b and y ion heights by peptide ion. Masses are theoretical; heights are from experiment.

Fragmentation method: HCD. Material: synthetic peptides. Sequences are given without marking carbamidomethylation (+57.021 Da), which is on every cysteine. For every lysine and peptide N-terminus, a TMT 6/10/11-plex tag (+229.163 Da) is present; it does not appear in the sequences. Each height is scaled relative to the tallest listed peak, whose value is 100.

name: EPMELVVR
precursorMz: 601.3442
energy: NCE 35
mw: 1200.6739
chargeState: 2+
mz 175.119 intens 71 (y1), mz 274.187 intens 8 (y2), mz 359.213 intens 69 (b1), mz 373.256 intens 5 (y3), mz 422.241 intens 2 (y7(2+)), mz 456.266 intens 7 (b2),
mz 486.340 intens 28 (y4), mz 587.306 intens 16 (b3), mz 615.382 intens 6 (y5), mz 716.349 intens 76 (b4), mz 746.423 intens 7 (y6), mz 829.433 intens 61 (b5),
mz 843.476 intens 100 (y7), mz 928.501 intens 29 (b6), mz 1027.570 intens 11 (b7)
END

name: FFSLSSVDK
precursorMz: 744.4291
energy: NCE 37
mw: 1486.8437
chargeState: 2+
mz 376.276 intens 100 (y1), mz 377.239 intens 58 (b1), mz 491.303 intens 28 (y2), mz 524.307 intens 31 (b2), mz 590.371 intens 14 (y3), mz 611.339 intens 43 (b3),
mz 677.403 intens 22 (y4), mz 724.423 intens 24 (b4), mz 764.435 intens 41 (y5), mz 811.455 intens 22 (b5), mz 877.519 intens 16 (y6), mz 898.487 intens 16 (b6),
mz 964.551 intens 30 (y7), mz 997.556 intens 9 (b7), mz 1111.620 intens 36 (y8), mz 1112.583 intens 50 (b8)
END

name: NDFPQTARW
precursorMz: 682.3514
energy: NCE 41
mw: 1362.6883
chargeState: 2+
mz 205.097 intens 4 (y1), mz 344.213 intens 11 (b1), mz 361.198 intens 5 (y2), mz 432.235 intens 5 (y3), mz 459.240 intens 100 (b2), mz 533.283 intens 3 (y4),
mz 580.307 intens 3 (b8(2+)), mz 606.308 intens 69 (b3), mz 661.342 intens 3 (y5), mz 703.361 intens 7 (b4), mz 758.394 intens 14 (y6), mz 831.420 intens 14 (b5),
mz 905.463 intens 37 (y7), mz 932.468 intens 4 (b6), mz 1003.505 intens 6 (b7), mz 1020.490 intens 18 (y8)
END

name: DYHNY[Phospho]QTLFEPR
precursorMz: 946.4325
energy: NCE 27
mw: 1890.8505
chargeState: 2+
mz 175.119 intens 9 (y1), mz 272.172 intens 100 (y2), mz 345.197 intens 43 (b1), mz 401.214 intens 16 (y3), mz 508.260 intens 20 (b2), mz 548.283 intens 12 (y4),
mz 616.253 intens 3 (b7(2+)), mz 645.319 intens 15 (b3), mz 661.367 intens 5 (y5), mz 672.795 intens 3 (b8(2+)), mz 692.806 intens 4 (y10(2+)), mz 759.362 intens 4 (b4),
mz 762.414 intens 5 (y6), mz 774.338 intens 12 (y11(2+)), mz 810.850 intens 8 (b10(2+)), mz 890.473 intens 3 (y7), mz 1002.392 intens 4 (b5), mz 1130.451 intens 5 (b6),
mz 1133.503 intens 5 (y8), mz 1247.546 intens 10 (y9), mz 1344.582 intens 8 (b8), mz 1384.604 intens 11 (y10), mz 1491.651 intens 7 (b9), mz 1547.668 intens 16 (y11),
mz 1620.693 intens 31 (b10)
END

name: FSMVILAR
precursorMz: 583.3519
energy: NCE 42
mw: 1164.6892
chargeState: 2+
mz 175.119 intens 100 (y1), mz 246.156 intens 11 (y2), mz 359.240 intens 10 (y3), mz 377.239 intens 14 (b1), mz 464.271 intens 22 (b2), mz 472.324 intens 6 (y4),
mz 571.393 intens 6 (y5), mz 595.311 intens 67 (b3), mz 694.380 intens 97 (b4), mz 702.433 intens 7 (y6), mz 789.465 intens 27 (y7), mz 807.464 intens 49 (b5),
mz 920.548 intens 10 (b6)
END